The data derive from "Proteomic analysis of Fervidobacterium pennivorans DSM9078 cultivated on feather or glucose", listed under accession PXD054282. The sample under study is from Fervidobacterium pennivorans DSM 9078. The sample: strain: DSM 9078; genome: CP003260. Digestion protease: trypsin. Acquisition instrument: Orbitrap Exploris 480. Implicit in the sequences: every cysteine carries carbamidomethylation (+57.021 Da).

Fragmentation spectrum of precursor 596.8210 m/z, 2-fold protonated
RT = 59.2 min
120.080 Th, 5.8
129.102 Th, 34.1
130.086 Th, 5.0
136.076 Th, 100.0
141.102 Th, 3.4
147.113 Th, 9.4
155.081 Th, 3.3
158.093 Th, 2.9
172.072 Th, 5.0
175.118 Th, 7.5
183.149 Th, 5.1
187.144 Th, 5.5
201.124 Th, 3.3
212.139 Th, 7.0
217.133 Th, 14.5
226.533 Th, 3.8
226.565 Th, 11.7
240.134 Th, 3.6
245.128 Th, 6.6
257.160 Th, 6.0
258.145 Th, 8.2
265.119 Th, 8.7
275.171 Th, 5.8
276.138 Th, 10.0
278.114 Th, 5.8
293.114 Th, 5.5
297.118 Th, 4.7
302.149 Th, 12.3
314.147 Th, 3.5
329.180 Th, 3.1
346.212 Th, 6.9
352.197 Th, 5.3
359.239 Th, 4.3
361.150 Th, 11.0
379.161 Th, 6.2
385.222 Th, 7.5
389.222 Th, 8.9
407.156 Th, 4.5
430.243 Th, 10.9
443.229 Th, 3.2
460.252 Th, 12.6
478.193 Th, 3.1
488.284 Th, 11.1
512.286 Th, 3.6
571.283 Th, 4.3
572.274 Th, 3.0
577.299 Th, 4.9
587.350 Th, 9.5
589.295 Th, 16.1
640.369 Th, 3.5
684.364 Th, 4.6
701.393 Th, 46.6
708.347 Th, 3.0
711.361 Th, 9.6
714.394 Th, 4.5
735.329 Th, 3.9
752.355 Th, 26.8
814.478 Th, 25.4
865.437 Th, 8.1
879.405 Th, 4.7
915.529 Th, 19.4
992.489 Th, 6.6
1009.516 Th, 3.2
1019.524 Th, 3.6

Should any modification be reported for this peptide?
The answer is no.

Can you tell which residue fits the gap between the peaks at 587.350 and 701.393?
Between the peaks lies a gap of 114.043, matching asparagine (N), for which the residue mass is 114.043.

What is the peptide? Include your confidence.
{"GGYTINVELAR": 0.99}

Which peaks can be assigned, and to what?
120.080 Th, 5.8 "unassigned"
129.102 Th, 34.1 "unassigned"
130.086 Th, 5.0 "unassigned"
136.076 Th, 100.0 "Y immonium"
141.102 Th, 3.4 "unassigned"
147.113 Th, 9.4 "unassigned"
155.081 Th, 3.3 "unassigned"
158.093 Th, 2.9 "y1-17"
172.072 Th, 5.0 "unassigned"
175.118 Th, 7.5 "y1"
183.149 Th, 5.1 "unassigned"
187.144 Th, 5.5 "unassigned"
201.124 Th, 3.3 "unassigned"
212.139 Th, 7.0 "unassigned"
217.133 Th, 14.5 "unassigned"
226.533 Th, 3.8 "unassigned"
226.565 Th, 11.7 "unassigned"
240.134 Th, 3.6 "unassigned"
245.128 Th, 6.6 "unassigned"
257.160 Th, 6.0 "unassigned"
258.145 Th, 8.2 "unassigned"
265.119 Th, 8.7 "int YT"
275.171 Th, 5.8 "unassigned"
276.138 Th, 10.0 "unassigned"
278.114 Th, 5.8 "b3"
293.114 Th, 5.5 "unassigned"
297.118 Th, 4.7 "unassigned"
302.149 Th, 12.3 "unassigned"
314.147 Th, 3.5 "unassigned"
329.180 Th, 3.1 "int TIN"
346.212 Th, 6.9 "unassigned"
352.197 Th, 5.3 "unassigned"
359.239 Th, 4.3 "y3"
361.150 Th, 11.0 "b4-18"
379.161 Th, 6.2 "b4"
385.222 Th, 7.5 "unassigned"
389.222 Th, 8.9 "unassigned"
407.156 Th, 4.5 "unassigned"
430.243 Th, 10.9 "unassigned"
443.229 Th, 3.2 "unassigned"
460.252 Th, 12.6 "unassigned"
478.193 Th, 3.1 "unassigned"
488.284 Th, 11.1 "y4"
512.286 Th, 3.6 "unassigned"
571.283 Th, 4.3 "unassigned"
572.274 Th, 3.0 "unassigned"
577.299 Th, 4.9 "unassigned"
587.350 Th, 9.5 "y5"
589.295 Th, 16.1 "unassigned"
640.369 Th, 3.5 "unassigned"
684.364 Th, 4.6 "y6-17"
701.393 Th, 46.6 "y6"
708.347 Th, 3.0 "unassigned"
711.361 Th, 9.6 "unassigned"
714.394 Th, 4.5 "unassigned"
735.329 Th, 3.9 "unassigned"
752.355 Th, 26.8 "unassigned"
814.478 Th, 25.4 "y7"
865.437 Th, 8.1 "unassigned"
879.405 Th, 4.7 "unassigned"
915.529 Th, 19.4 "y8"
992.489 Th, 6.6 "unassigned"
1009.516 Th, 3.2 "unassigned"
1019.524 Th, 3.6 "unassigned"

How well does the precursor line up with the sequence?
Theoretical m/z 596.8197; mass error +2.2 ppm.

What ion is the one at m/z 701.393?
Ion y6 is the peak at m/z 701.393: the last 6 residues (NVELAR), charge 1+.

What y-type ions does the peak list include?
y1, y3, y4, y5, y6, y7 and y8.

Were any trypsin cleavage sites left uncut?
Zero.